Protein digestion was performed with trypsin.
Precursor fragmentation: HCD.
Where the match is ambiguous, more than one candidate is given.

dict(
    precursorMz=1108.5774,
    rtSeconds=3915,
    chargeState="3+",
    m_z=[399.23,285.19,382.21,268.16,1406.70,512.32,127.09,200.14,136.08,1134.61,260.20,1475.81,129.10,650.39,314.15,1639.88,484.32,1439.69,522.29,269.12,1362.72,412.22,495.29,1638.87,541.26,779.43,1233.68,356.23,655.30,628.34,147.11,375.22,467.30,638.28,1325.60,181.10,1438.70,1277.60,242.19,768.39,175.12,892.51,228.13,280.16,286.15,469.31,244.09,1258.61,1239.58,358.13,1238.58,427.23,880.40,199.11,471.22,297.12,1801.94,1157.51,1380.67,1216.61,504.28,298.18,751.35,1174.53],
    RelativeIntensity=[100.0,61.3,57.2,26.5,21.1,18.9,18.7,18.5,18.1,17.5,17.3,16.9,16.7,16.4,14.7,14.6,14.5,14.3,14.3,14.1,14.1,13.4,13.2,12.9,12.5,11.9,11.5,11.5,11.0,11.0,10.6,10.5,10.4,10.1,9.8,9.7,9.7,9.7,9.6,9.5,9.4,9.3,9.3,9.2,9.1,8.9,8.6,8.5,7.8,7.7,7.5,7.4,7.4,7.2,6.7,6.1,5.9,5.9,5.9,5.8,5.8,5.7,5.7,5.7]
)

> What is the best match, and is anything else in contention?
(carb)-LKNIPTVNENLENYYLEVNQLEKFDIK - confident, 99%

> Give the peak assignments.
b3 at 399.23, b2 at 285.19, b3-NH3 at 382.21, b2-NH3 at 268.16, y23²⁺ at 1406.70, b4 at 512.32, int NI-CO at 200.14, imm Y at 136.08, y9 at 1134.61, y2 at 260.20, y12 at 1475.81, a1 at 129.10, y5 at 650.39, y13+i at 1639.88, a4 at 484.32, y4 at 522.29, y11 at 1362.72, int PTVN at 412.22, b4-NH3 at 495.29, y13 at 1638.87, int PTVNE at 541.26, y6 at 779.43, y10 at 1233.68, int KNI at 356.23, int PTVNEN at 655.30, y1 at 147.11, y3 at 375.22, int PT-H2O at 181.10, y2-H2O at 242.19, y7 at 892.51, int NI at 228.13, int PTV-H2O at 280.16, int NE at 244.09, int NEN at 358.13, int PT at 199.11, int NENL at 471.22, y14 at 1801.94, b20²⁺ at 1216.61, y4-H2O at 504.28, int PTV at 298.18

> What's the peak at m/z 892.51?
The peak at m/z 892.51 comes from y7, that is, the last 7 residues (LEKFDIK), charge 1+.